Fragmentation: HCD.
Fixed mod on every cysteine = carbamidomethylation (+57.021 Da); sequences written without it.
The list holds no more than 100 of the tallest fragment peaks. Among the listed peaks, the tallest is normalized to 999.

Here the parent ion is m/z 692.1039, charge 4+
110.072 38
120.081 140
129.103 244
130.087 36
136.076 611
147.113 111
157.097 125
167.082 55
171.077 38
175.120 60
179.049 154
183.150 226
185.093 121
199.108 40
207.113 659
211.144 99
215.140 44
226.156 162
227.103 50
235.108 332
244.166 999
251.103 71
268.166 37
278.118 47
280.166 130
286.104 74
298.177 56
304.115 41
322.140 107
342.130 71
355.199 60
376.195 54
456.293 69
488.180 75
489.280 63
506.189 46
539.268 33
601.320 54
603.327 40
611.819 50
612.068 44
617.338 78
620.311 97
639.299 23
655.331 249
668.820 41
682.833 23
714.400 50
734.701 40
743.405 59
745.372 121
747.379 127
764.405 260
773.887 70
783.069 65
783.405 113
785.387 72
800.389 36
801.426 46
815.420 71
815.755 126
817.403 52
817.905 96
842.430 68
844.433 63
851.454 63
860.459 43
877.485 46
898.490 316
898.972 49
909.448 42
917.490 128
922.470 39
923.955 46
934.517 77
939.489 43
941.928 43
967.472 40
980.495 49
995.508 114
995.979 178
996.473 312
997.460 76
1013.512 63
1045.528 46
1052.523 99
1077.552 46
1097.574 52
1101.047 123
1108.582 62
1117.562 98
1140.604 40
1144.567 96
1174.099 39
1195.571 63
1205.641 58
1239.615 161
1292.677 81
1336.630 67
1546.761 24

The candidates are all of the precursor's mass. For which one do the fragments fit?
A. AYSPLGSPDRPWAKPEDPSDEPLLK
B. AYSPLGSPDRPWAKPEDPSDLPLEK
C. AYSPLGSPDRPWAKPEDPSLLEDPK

Choice C (AYSPLGSPDRPWAKPEDPSLLEDPK).

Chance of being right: 99%
Interpreted peaks: 244.166: y2; 207.113: a2; 136.076: immonium Y; 235.108: b2; 898.490: y8; 655.331: internal PSLLED; 129.103: y1-H2O; 183.150: internal PL-CO; 226.156: y2-H2O; 1239.615: y11; 280.166: internal SPL-H2O; 815.755: y22 3+ M+1; 157.097: internal SP-CO; 745.372: y20 3+; 185.093: internal SP; 995.508: y9-H2O; 783.405: y21 3+ M+1; 147.113: y1; 322.140: b3; 211.144: internal PL; 1117.562: y20 2+; 620.311: y11 2+; 342.130: internal PED; 251.103: internal YS; 815.420: y22 3+; 783.069: y21 3+; 1013.512: y9; 844.433: y23 3+; 355.199: internal KPE; 298.177: internal SPL; 167.082: internal SP-H2O; 601.320: y5; 611.819: y22 4+; 714.400: y6; 227.103: internal PE; 1045.528: y18 2+; 801.426: y7; 612.068: y22 4+ M+1; 939.489: y16 2+; 199.108: internal PE-CO; 922.470: prec 3+; 1174.099: y21 2+; 268.166: internal PLG; 130.087: y1-NH3; 639.299: internal PEDPSL